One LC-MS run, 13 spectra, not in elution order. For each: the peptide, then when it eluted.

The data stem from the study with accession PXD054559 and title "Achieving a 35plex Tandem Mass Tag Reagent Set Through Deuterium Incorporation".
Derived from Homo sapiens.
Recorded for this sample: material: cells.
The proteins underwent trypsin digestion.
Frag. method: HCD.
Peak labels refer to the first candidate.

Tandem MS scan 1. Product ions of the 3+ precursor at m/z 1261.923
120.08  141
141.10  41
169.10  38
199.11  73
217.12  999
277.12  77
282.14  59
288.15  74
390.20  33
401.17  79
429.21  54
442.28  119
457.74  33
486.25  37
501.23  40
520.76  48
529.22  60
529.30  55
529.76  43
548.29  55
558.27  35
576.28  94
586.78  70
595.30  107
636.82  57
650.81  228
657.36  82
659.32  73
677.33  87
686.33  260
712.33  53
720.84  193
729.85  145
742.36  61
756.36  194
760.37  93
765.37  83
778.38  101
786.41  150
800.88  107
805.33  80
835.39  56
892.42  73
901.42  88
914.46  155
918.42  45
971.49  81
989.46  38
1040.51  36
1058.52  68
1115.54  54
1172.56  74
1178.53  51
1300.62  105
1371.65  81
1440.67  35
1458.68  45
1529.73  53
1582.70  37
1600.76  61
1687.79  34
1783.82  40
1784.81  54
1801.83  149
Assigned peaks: 217.12 = y2 +PT, 288.15 = y3 +A, 442.28 = b1 +(tmtpro)-H, 529.30 = b2 +S, 657.36 = b3 +Q, 786.41 = b4 +E, 914.46 = b5 +Q, 457.74 = b5(2+), 971.49 = b6 +G, 486.25 = b6(2+), 1058.52 = b7 +S, 529.76 = b7(2+), 1115.54 = b8 +G, 558.27 = b8(2+), 1172.56 = b9 +G, 586.78 = b9(2+), 1300.62 = b10 +Q, 650.81 = b10(2+), 1371.65 = b11 +A, 686.33 = b11(2+), 1458.68 = b12 +S, 729.85 = b12(2+), 1529.73 = b13 +A, 765.37 = b13(2+), 1600.76 = b14 +A, 800.88 = b14(2+), 1687.79 = b15 +S, 1801.83 = b16 +N, 901.42 = b16(2+), 199.11 = y2-H2O, 989.46 = y10-H2O, 1040.51 = b7-H2O, 520.76 = b7-H2O(2+), 677.33 = b11-H2O(2+), 1440.67 = b12-H2O, 720.84 = b12-H2O(2+), 756.36 = b13-H2O(2+), 835.39 = b15-H2O(2+), 1783.82 = b16-H2O, 1784.81 = b16-NH3, 892.42 = b16-H2O(2+), 141.10 = internal-AP-CO, 169.10 = internal-AP, 277.12 = internal-FE, 282.14 = internal-PPS, 390.20 = internal-FEL, 401.17 = internal-PTSD, 429.21 = internal-PPSF, 529.22 = internal-PTSDGA, 576.28 = internal-PPSFF, 120.08 = F immonium
Ranking:
#1 (tmtpro)-HSQEQGSGGQASAASNPPSFFTTPTSDGAFELAPT: secure, 99%
RT (min): 81.3

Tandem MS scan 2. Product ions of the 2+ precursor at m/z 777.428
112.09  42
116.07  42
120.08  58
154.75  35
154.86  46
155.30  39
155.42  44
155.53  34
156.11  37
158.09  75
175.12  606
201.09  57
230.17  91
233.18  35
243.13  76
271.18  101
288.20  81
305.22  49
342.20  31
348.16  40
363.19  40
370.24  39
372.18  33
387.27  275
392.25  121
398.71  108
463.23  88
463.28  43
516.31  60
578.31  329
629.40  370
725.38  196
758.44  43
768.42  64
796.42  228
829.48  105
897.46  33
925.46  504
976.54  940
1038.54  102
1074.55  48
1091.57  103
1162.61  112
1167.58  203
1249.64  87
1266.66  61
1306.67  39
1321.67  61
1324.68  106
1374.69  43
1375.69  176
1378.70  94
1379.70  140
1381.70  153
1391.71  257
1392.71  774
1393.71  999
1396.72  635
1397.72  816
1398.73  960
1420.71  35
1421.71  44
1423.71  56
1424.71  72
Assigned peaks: 175.12 = y1 +R, 288.20 = y2 +L, 387.27 = y3 +V, 516.31 = y4 +E, 629.40 = y5 +L, 758.44 = y6 +E, 829.48 = y7 +A, 976.54 = y8 +F, 1091.57 = y9 +D, 1162.61 = y10 +A, 392.25 = b1 +(tmtpro)-S, 463.28 = b2 +A, 578.31 = b3 +D, 725.38 = b4 +F, 796.42 = b5 +A, 925.46 = b6 +E, 1038.54 = b7 +L, 1167.58 = b8 +E, 1266.66 = b9 +V, 158.09 = y1-NH3, 271.18 = y2-NH3, 370.24 = y3-NH3, 1074.55 = y9-NH3, 897.46 = a6, 768.42 = prec-H2O(2+), 201.09 = internal-AE, 243.13 = internal-EL, 342.20 = internal-LEV, 348.16 = internal-FAE, 372.18 = internal-ELE, 112.09 = R-NH3 immonium, 120.08 = F immonium, 305.22 = whole tag
Ranking:
#1 (tmtpro)-SADFAELEVLR: secure, 99%
RT (min): 69.6

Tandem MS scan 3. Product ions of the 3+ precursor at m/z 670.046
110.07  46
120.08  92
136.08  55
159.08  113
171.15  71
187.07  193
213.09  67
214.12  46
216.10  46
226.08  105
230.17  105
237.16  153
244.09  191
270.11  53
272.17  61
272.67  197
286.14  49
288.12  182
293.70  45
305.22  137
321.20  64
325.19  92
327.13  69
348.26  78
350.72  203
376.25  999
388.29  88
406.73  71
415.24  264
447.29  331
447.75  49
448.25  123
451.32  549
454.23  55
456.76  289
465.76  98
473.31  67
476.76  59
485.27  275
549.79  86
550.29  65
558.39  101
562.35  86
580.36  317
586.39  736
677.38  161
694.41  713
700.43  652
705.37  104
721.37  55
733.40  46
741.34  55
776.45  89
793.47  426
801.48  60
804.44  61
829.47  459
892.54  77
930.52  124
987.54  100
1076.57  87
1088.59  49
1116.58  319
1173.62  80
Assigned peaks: 451.32 = y1 +K(tmtpro), 580.36 = y2 +E, 694.41 = y3 +N, 793.47 = y4 +V, 892.54 = y5 +V, 376.25 = b1 +(tmtpro)-A, 473.31 = b2 +P, 586.39 = b3 +L, 700.43 = b4 +N, 829.47 = b5 +E, 930.52 = b6 +T, 987.54 = b7 +G, 1116.58 = b8 +E, 562.35 = y2-H2O, 677.38 = y3-NH3, 776.45 = y4-NH3, 348.26 = a1, 558.39 = a3, 801.48 = a5, 1088.59 = a8, 159.08 = internal-TG, 187.07 = internal-GE, 214.12 = internal-VN, 216.10 = internal-NE-CO, 226.08 = internal-NE-H2O, 244.09 = internal-NE, 270.11 = internal-ETG-H2O, 286.14 = internal-GEV, 288.12 = internal-ETG, 325.19 = internal-PLN, 454.23 = internal-PLNE, 305.22 = whole tag
Ranking:
#1 (tmtpro)-APLNETGEVVNEK(tmtpro): secure, 99%
RT (min): 43.3

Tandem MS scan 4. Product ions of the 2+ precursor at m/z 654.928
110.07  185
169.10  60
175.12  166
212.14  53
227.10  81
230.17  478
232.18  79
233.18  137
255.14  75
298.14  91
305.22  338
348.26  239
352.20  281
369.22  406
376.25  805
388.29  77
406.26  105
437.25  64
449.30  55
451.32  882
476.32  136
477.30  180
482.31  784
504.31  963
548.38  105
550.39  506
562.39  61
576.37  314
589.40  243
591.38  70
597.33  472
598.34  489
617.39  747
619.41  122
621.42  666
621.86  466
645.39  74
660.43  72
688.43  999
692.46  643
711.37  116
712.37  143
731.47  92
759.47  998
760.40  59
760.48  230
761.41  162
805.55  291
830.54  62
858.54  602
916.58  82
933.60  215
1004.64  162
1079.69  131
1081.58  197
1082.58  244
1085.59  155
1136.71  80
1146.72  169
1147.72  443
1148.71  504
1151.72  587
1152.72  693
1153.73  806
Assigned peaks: 451.32 = y1 +K(tmtpro), 550.39 = y2 +V, 621.42 = y3 +A, 692.46 = y4 +A, 805.55 = y5 +L, 933.60 = y6 +Q, 376.25 = b1 +(tmtpro)-A, 504.31 = b2 +Q, 617.39 = b3 +L, 688.43 = b4 +A, 759.47 = b5 +A, 858.54 = b6 +V, 916.58 = y6-NH3, 348.26 = a1, 476.32 = a2, 589.40 = a3, 660.43 = a4, 731.47 = a5, 830.54 = a6, 305.22 = whole tag
Ranking:
#1 (tmtpro)-AQLAAVK(tmtpro): secure, 99%
RT (min): 34.3

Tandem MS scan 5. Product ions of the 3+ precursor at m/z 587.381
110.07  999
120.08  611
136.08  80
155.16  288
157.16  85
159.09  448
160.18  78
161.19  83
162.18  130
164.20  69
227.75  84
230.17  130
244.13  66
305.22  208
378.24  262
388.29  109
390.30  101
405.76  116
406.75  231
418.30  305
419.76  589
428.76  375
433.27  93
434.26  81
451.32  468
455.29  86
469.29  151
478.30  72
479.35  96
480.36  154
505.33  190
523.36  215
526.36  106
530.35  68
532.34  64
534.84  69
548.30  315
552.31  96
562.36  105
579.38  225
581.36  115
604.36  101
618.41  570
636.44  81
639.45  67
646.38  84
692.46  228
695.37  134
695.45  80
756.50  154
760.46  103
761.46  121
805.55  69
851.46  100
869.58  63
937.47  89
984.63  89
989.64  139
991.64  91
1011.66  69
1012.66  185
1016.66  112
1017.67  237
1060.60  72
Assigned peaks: 451.32 = y1 +K(tmtpro), 579.38 = y2 +Q, 692.46 = y3 +L, 805.55 = y4 +L, 505.33 = b2 +(tmtpro)-SL, 618.41 = b3 +I, 378.24 = b4(2+) +H, 428.76 = b5(2+) +T, 478.30 = b6(2+) +V, 534.84 = b7(2+) +L, 562.36 = y2-NH3, 419.76 = b5-H2O(2+), 469.29 = b6-H2O(2+), 110.07 = H immonium, 305.22 = whole tag
Ranking:
#1 (tmtpro)-SLIHTVLLQK(tmtpro): secure, 98%
RT (min): 65.1

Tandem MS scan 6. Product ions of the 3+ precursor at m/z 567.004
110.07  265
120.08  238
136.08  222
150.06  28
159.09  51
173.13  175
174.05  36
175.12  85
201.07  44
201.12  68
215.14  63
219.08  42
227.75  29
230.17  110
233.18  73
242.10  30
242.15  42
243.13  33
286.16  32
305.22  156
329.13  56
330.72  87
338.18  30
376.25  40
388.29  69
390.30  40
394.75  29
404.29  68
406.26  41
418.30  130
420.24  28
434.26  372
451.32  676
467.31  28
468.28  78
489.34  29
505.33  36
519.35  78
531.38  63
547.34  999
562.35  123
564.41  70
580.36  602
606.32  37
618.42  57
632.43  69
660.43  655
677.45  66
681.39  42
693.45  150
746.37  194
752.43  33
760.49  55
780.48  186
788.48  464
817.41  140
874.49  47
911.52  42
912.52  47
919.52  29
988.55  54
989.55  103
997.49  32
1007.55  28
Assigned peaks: 451.32 = y1 +K(tmtpro), 580.36 = y2 +E, 693.45 = y3 +L, 780.48 = y4 +S, 911.52 = y5 +M, 434.26 = b1 +(tmtpro)-E, 547.34 = b2 +L, 660.43 = b3 +L, 788.48 = b4 +Q, 919.52 = b5 +M, 562.35 = y2-H2O, 988.55 = b6-H2O, 406.26 = a1, 519.35 = a2, 632.43 = a3, 760.49 = a4, 173.13 = internal-SL-CO, 201.07 = internal-MS-H2O, 201.12 = internal-SL, 215.14 = internal-LE-CO, 219.08 = internal-MS, 242.15 = internal-LQ, 243.13 = internal-LE, 305.22 = whole tag, 912.52 = y5 13C
Ranking:
#1 (tmtpro)-ELLQMSLEK(tmtpro): secure, 99%
RT (min): 73.3

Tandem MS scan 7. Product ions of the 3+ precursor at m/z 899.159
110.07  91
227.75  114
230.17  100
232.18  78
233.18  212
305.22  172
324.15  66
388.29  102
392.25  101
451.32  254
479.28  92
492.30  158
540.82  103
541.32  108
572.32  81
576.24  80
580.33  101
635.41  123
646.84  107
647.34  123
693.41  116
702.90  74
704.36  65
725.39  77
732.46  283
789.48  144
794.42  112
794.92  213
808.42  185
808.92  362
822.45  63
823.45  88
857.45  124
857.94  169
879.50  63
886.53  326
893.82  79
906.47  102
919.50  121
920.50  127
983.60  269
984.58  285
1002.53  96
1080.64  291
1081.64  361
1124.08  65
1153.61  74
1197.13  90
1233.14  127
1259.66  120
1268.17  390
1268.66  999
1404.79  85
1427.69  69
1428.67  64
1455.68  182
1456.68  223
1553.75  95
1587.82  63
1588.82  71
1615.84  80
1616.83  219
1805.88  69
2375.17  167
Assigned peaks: 451.32 = y1 +K(tmtpro), 635.41 = y3 +PS, 732.46 = y4 +P, 789.48 = y5 +G, 886.53 = y6 +P, 492.30 = y7(2+) +P, 1080.64 = y8 +P, 540.82 = y8(2+), 392.25 = b1 +(tmtpro)-S, 479.28 = b2 +S, 580.33 = b3 +T, 693.41 = b4 +L, 646.84 = b9(2+), 1615.84 = b12 +PPE, 808.42 = b12(2+), 1587.82 = a12, 324.15 = internal-PPE, 305.22 = whole tag, 541.32 = y8(2+) 13C, 647.34 = b9(2+) 13C, 1081.64 = y8 13C, 1588.82 = a12 13C
Ranking:
#1 (tmtpro)-SSTLGQEERPPEPPPGPPSK(tmtpro): secure, 99%
RT (min): 34.0

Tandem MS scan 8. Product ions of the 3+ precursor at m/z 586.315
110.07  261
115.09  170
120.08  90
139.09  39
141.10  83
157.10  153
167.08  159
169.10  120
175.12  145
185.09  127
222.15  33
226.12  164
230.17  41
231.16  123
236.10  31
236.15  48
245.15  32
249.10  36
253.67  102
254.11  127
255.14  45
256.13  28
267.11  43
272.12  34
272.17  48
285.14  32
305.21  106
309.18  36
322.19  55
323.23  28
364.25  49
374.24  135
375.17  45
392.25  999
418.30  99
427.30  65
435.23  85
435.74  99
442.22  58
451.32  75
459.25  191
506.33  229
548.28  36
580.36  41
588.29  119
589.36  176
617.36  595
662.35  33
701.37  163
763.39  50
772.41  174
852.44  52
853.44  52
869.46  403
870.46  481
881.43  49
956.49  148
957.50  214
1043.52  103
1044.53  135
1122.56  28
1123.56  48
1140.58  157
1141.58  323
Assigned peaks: 175.12 = y1 +R, 322.19 = y2 +F, 459.25 = y3 +H, 588.29 = y4 +E, 701.37 = y5 +L, 772.41 = y6 +A, 869.46 = y7 +P, 435.23 = y7(2+), 956.49 = y8 +S, 1043.52 = y9 +S, 1140.58 = y10 +P, 392.25 = b1 +(tmtpro)-S, 617.36 = b3 +PQ, 442.22 = y3-NH3, 852.44 = y7-NH3, 1122.56 = y10-H2O, 870.46 = b6-H2O, 364.25 = a1, 589.36 = a3, 141.10 = internal-PA-CO, 157.10 = internal-PS-CO, 167.08 = internal-PS-H2O, 169.10 = internal-PA, 185.09 = internal-PS, 226.12 = internal-PQ, 249.10 = internal-EH-H2O, 254.11 = internal-PSS-H2O, 256.13 = internal-SPA, 267.11 = internal-EH, 272.12 = internal-PSS, 285.14 = internal-HF, 548.28 = internal-PALEH, 110.07 = H immonium, 120.08 = F immonium, 305.21 = whole tag, 853.44 = y7-NH3 13C, 1044.53 = y9 13C
Ranking:
#1 (tmtpro)-SPQPSSPALEHFR: secure, 99%
RT (min): 26.0

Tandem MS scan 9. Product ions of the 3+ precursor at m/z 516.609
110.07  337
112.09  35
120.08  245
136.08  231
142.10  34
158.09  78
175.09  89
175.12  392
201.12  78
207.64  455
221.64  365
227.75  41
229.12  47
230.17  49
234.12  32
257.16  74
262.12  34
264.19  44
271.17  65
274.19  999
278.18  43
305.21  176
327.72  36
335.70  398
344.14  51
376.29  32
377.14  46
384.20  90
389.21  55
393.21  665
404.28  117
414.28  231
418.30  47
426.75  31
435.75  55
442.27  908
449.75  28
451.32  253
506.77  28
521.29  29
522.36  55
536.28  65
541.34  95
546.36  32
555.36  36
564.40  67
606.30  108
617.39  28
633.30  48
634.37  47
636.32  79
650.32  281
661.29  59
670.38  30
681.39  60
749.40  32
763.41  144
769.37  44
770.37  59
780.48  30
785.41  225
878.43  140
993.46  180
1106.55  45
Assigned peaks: 175.12 = y1 +R, 274.19 = y2 +V, 389.21 = y3 +D, 536.28 = y4 +F, 650.32 = y5 +N, 763.41 = y6 +I, 878.43 = y7 +D, 993.46 = y8 +D, 1106.55 = y9 +L, 442.27 = b1 +(tmtpro)-H, 221.64 = b1(2+), 555.36 = b2 +L, 278.18 = b2(2+), 670.38 = b3 +D, 335.70 = b3(2+), 785.41 = b4 +D, 393.21 = b4(2+), 449.75 = b5(2+) +I, 506.77 = b6(2+) +N, 158.09 = y1-NH3, 257.16 = y2-NH3, 633.30 = y5-NH3, 384.20 = b4-H2O(2+), 414.28 = a1, 201.12 = internal-LD-CO, 229.12 = internal-LD, 234.12 = internal-NF-CO, 262.12 = internal-NF, 344.14 = internal-LDD, 377.14 = internal-NFD, 110.07 = H immonium, 112.09 = R-NH3 immonium, 120.08 = F immonium, 305.21 = whole tag
Ranking:
#1 (tmtpro)-HLDDINFDVR: secure, 99%
RT (min): 46.3

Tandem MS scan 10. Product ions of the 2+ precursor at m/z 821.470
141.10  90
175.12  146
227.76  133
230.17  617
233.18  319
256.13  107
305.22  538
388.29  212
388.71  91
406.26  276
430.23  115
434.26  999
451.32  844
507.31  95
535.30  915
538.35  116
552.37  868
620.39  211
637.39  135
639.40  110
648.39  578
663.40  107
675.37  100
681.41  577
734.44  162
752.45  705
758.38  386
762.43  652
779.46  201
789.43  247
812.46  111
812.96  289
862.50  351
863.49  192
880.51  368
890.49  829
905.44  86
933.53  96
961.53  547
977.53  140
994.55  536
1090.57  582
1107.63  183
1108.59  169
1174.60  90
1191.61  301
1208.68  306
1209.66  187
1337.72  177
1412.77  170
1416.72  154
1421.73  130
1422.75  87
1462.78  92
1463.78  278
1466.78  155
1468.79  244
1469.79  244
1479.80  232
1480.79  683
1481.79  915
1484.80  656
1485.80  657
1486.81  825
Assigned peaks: 451.32 = y1 +K(tmtpro), 552.37 = y2 +T, 681.41 = y3 +E, 752.45 = y4 +A, 880.51 = y5 +Q, 994.55 = y6 +N, 1107.63 = y7 +L, 1208.68 = y8 +T, 434.26 = b1 +(tmtpro)-E, 535.30 = b2 +T, 648.39 = b3 +L, 762.43 = b4 +N, 890.49 = b5 +Q, 961.53 = b6 +A, 1090.57 = b7 +E, 1191.61 = b8 +T, 663.40 = y3-H2O, 734.44 = y4-H2O, 862.50 = y5-H2O, 863.49 = y5-NH3, 977.53 = y6-NH3, 406.26 = a1, 507.31 = a2, 620.39 = a3, 933.53 = a6, 812.46 = prec-H2O(2+), 812.96 = prec-NH3(2+), 305.22 = whole tag
Ranking:
#1 (tmtpro)-ETLNQAETK(tmtpro): secure, 99%
RT (min): 20.7

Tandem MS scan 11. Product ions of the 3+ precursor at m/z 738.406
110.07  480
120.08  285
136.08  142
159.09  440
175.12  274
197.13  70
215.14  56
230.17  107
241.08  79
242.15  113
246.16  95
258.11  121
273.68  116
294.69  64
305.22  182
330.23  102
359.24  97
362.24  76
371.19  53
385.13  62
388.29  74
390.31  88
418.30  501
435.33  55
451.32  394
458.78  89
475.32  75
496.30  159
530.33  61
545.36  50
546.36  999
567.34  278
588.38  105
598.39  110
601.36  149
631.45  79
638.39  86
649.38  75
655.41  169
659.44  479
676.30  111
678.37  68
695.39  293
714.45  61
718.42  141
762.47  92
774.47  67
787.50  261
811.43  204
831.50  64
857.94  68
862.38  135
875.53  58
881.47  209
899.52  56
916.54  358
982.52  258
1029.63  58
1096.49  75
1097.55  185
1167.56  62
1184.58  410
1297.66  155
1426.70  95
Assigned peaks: 175.12 = y1 +R, 246.16 = y2 +A, 359.24 = y3 +L, 496.30 = y4 +H, 567.34 = y5 +A, 695.39 = y6 +Q, 881.47 = y7 +W, 982.52 = y8 +T, 1097.55 = y9 +D, 1184.58 = y10 +S, 1297.66 = y11 +L, 1426.70 = y12 +E, 418.30 = b1 +(tmtpro)-L, 546.36 = b2 +Q, 659.44 = b3 +L, 787.50 = b4 +Q, 916.54 = b5 +E, 1029.63 = b6 +L, 678.37 = y6-NH3, 1167.56 = y10-NH3, 899.52 = b5-NH3, 390.31 = a1, 631.45 = a3, 242.15 = internal-QL, 258.11 = internal-QE, 371.19 = internal-LQE, 110.07 = H immonium, 159.09 = W immonium, 305.22 = whole tag
Ranking:
#1 (tmtpro)-LQLQELSDTWQAHLAR: secure, 99%
RT (min): 79.6

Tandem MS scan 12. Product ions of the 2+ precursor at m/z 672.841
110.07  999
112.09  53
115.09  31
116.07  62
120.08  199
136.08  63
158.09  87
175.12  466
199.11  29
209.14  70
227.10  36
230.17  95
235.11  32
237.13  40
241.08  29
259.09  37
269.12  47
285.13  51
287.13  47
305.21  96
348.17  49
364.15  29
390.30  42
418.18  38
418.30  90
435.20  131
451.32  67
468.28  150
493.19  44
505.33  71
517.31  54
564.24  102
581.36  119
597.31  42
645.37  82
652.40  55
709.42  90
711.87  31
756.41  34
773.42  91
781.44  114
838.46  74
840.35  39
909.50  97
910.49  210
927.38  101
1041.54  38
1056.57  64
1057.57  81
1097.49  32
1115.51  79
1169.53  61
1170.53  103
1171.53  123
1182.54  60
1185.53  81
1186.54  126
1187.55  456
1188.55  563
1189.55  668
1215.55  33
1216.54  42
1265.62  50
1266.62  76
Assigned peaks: 175.12 = y1 +R, 435.20 = y3 +ME, 564.24 = y4 +E, 840.35 = y6 +FE, 927.38 = y7 +S, 418.30 = b1 +(tmtpro)-L, 505.33 = b2 +S, 652.40 = b3 +F, 781.44 = b4 +E, 910.49 = b5 +E, 1041.54 = b6 +M, 158.09 = y1-NH3, 287.13 = y2-NH3, 418.18 = y3-NH3, 390.30 = a1, 364.15 = internal-SFE, 493.19 = internal-SFEE, 112.09 = R-NH3 immonium, 120.08 = F immonium, 305.21 = whole tag
Ranking:
#1 (tmtpro)-LSFEEMER: secure, 99%
RT (min): 47.9

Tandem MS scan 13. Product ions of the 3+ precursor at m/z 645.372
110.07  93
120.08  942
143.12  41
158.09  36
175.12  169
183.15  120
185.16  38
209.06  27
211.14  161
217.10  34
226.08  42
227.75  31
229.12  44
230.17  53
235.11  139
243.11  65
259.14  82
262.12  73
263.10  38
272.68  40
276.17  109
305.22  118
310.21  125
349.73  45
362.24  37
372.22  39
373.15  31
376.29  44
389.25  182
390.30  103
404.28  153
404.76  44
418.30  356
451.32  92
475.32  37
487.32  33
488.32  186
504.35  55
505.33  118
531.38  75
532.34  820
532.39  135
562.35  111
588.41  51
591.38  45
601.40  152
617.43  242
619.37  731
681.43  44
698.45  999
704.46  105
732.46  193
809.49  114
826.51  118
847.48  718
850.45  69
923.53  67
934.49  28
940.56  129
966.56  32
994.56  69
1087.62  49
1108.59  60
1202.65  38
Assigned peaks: 175.12 = y1 +R, 276.17 = y2 +T, 389.25 = y3 +I, 488.32 = y4 +V, 601.40 = y5 +L, 698.45 = y6 +P, 349.73 = y6(2+), 826.51 = y7 +Q, 940.56 = y8 +N, 1087.62 = y9 +F, 1202.65 = y10 +D, 418.30 = b1 +(tmtpro)-L, 505.33 = b2 +S, 562.35 = b3 +G, 619.37 = b4 +G, 732.46 = b5 +I, 847.48 = b6 +D, 994.56 = b7 +F, 1108.59 = b8 +N, 158.09 = y1-NH3, 259.14 = y2-NH3, 372.22 = y3-NH3, 681.43 = y6-NH3, 809.49 = y7-NH3, 404.76 = y7-H2O(2+), 923.53 = y8-NH3, 487.32 = b2-H2O, 390.30 = a1, 591.38 = a4, 704.46 = a5, 966.56 = a7, 183.15 = internal-PL-CO, 211.14 = internal-PL, 229.12 = internal-ID, 235.11 = internal-DF-CO, 243.11 = internal-NQ, 262.12 = internal-FN, 263.10 = internal-DF, 310.21 = internal-PLV, 120.08 = F immonium, 305.22 = whole tag
Ranking:
#1 (tmtpro)-LSGGIDFNQPLVITR: secure, 99%
RT (min): 81.6